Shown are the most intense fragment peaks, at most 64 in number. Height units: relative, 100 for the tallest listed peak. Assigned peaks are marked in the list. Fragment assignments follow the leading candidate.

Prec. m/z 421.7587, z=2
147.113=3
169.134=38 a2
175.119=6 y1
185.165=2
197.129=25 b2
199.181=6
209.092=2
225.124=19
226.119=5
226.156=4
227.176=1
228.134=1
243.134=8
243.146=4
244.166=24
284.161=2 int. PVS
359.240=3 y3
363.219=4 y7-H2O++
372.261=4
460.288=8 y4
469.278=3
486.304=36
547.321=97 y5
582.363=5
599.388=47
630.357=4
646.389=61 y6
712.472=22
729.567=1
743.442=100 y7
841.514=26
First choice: VPVSTALR
Est. probability: 99%
Chemical formula: C37H67N11O11; Intensity explained: 60%; Cleavages seen: 6 of 7; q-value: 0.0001; Source protein: Gag protein (Q3UGR7); Taxon: Mus musculus; Observed mass: 841.503 Da; Order not fixed by the main ion series: A6-L7

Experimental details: This one is from Mus musculus. Experimental condition: material: RNA pull-down eluate from differentiated neuronal cell lysate; extract: desthiobiotinylated RNA affinity purification. The protease used was trypsin. Acquired on Q Exactive HF. Charge deconvolution was applied to those fragments whose charge was readable.